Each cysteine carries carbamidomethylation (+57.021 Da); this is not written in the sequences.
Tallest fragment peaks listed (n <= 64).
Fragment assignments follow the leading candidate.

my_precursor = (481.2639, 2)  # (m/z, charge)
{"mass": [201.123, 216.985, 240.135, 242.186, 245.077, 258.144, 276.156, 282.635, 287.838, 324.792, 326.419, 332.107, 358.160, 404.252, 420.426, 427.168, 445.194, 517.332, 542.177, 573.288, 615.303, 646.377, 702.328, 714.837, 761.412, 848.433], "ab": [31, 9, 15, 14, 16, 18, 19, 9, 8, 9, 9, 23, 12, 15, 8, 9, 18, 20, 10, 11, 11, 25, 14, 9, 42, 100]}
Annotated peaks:
y2 276.156
y3 404.252
y4 517.332
y5 646.377
y6 761.412
y7 848.433
b2 201.123
b4 445.194
y2-H2O 258.144
LK internal 242.186
DE internal 245.077
SDE internal 332.107
DEL internal 358.160
Proposed peptides:
  LSDELKEK, 0.99
Chemical formula: C41H72N10O16 | Calculated monoisotopic mass: 960.5128 Da | Precursor error: +0.5 ppm | Explained intensity: 73% | Bond coverage: 6 of 7 | Residues the ladder does not order: E7-K8

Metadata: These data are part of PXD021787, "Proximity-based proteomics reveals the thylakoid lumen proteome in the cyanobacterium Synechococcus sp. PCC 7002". Species in the dataset: Synechococcus sp. and Picosynechococcus sp. PCC 7002. The proteins had been digested by trypsin. Spectra from Q Exactive HF-X. Fragment m/z values are singly charged equivalents where a charge could be assigned, and as recorded otherwise.